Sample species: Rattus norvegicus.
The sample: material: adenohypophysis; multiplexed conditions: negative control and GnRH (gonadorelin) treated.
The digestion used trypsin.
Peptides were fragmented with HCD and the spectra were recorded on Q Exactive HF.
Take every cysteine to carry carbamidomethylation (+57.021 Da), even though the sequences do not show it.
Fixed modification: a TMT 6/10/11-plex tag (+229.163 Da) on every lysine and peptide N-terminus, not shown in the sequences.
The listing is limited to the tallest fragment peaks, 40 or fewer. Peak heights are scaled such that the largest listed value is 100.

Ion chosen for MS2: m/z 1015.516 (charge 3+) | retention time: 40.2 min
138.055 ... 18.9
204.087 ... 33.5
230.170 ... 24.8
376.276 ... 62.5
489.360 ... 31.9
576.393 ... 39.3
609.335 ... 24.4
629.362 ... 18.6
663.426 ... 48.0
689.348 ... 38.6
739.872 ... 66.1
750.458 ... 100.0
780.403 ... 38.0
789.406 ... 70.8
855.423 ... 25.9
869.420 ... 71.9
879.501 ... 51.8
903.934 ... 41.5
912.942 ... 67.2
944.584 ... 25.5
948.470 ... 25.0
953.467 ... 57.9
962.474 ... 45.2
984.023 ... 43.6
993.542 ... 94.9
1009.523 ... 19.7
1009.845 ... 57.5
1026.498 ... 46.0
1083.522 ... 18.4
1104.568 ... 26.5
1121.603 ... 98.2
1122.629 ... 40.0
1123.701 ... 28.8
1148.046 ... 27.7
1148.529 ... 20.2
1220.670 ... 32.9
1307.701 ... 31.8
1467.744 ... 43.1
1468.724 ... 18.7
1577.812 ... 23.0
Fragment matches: 750.458 = y5, 1121.603 = y8, 993.542 = y7, 869.420 = b10^2, 789.406 = b9^2, 912.942 = b11^2, 739.872 = b8^2, 376.276 = y1, 953.467 = b12-H2O^2, 1009.845 = p-NH3^3, 879.501 = y6, 663.426 = y4, 1026.498 = b13^2, 962.474 = b12^2, 1467.744 = y11, 903.934 = b11-H2O^2, 576.393 = y3, 689.348 = b7^2, 780.403 = b9-H2O^2, 1220.670 = y9, 489.360 = y2, 1307.701 = y10, 1148.046 = b15^2, 1104.568 = y8-NH3, 230.170 = whole tag, 609.335 = b6^2, 1577.812 = b9, 1083.522 = b14^2
Candidate: KEGEWECTVCSVQNESSSLK
ID confidence: 99%
Other contenders: none found
PTMs: only the fixed ones
Formula: C120[13C]12H213N30[15N]3O44S2
Protein match: E3 SUMO-protein ligase RanBP2 (Ranbp2, A0A8I5YC36)
Protein's organism: Rattus norvegicus
Order taken from the database: K1-E6